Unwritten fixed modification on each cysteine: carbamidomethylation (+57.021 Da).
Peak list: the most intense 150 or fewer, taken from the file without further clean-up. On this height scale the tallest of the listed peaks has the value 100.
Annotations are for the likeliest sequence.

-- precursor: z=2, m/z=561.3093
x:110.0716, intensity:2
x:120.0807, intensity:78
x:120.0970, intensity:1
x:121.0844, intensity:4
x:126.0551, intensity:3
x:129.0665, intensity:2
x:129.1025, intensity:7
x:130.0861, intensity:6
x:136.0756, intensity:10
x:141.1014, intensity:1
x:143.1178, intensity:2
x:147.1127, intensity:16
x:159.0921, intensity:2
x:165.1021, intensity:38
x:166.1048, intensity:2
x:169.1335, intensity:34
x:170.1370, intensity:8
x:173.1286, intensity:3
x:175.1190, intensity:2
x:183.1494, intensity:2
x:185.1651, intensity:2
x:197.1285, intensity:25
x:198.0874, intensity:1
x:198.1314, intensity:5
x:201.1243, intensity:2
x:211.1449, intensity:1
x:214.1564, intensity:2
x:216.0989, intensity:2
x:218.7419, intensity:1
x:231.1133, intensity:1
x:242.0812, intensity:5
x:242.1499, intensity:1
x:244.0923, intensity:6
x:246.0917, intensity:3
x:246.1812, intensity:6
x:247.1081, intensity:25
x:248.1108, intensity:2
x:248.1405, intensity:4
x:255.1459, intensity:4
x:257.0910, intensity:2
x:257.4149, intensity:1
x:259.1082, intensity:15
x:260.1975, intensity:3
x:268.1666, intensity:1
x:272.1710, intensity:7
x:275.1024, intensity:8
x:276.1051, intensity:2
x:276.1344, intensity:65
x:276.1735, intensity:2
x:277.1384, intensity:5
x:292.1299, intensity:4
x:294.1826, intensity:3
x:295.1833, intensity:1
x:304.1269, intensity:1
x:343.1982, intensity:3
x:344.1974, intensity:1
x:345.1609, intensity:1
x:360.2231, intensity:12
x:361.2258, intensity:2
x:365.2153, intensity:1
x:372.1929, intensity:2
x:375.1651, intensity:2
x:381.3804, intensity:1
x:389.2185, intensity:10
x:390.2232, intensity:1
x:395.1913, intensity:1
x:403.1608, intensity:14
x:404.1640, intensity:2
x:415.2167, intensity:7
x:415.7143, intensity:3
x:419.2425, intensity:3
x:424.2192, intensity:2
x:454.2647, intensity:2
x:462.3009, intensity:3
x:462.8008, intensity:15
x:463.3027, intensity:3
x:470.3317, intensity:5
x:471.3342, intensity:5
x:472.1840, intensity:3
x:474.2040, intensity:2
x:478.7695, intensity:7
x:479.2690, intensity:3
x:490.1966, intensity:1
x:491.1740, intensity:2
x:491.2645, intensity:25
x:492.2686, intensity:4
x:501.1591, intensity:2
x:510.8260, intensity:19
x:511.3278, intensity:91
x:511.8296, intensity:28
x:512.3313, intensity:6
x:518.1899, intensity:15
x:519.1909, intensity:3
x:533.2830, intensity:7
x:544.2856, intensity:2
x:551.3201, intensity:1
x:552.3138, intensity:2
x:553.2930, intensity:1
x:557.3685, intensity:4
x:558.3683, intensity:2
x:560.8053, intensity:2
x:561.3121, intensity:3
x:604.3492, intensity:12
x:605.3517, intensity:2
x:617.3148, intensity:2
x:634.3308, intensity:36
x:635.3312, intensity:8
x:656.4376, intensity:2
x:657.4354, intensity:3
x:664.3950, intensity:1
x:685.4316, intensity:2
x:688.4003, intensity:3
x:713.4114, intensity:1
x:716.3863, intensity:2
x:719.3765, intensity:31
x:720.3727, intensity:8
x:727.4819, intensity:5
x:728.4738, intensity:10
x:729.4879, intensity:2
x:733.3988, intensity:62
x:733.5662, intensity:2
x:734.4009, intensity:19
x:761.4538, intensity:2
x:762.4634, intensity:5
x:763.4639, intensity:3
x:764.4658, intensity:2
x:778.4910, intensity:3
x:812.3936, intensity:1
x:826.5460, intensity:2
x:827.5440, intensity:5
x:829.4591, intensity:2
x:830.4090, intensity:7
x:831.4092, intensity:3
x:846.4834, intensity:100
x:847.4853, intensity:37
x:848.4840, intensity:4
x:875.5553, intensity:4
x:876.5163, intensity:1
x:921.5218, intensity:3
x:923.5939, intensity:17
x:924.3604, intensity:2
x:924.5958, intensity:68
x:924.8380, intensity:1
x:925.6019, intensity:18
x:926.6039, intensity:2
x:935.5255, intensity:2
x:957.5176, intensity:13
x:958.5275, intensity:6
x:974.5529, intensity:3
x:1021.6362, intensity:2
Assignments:
- 120.0807: imm F
- 121.0844: imm F isotope
- 175.1190: y1
- 248.1405: a2
- 255.1459: y2-17
- 259.1082: b2-17
- 272.1710: y2
- 276.1344: b2
- 277.1384: b2 isotope
- 372.1929: b3-17
- 389.2185: b3
- 390.2232: b3 isotope
- 419.2425: y3
- 478.7695: y8-18^2
- 479.2690: y8-18^2 isotope
- 533.2830: y4
- 561.3121: parent^2
- 634.3308: y5
- 635.3312: y5 isotope
- 733.3988: y6
- 734.4009: y6 isotope
- 829.4591: y7-17
- 846.4834: y7
- 847.4853: y7 isotope
- 848.4840: y7 2nd isotope
- 957.5176: y8-17
- 958.5275: y8-17 isotope
Top hit: FQIVTNFPR, probability 0.99
Modifications: none; Molecular formula: C53H80N14O13; Theoretical neutral mass: 1120.6029 Da; Precursor mass error: +1.0 ppm; Intensity explained: 39%; Bond coverage: 7 of 8
Another precursor seems to contribute: VPPVAVSPLIK, charge 2, m/z 560.36; its peaks: y1 147.1127, b2 197.1285, y2 260.1975, b3 294.1826, y4 470.3317, y5 557.3685, y6 656.4376, y9 923.5939

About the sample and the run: Sample: Scophthalmus maximus. Sample details: material: liver lipid droplets; time: 48 hours post-injection; treatment: PBS injection (control). Digestion enzyme: trypsin. Spectra from Q Exactive HF, fragmentation method HCD.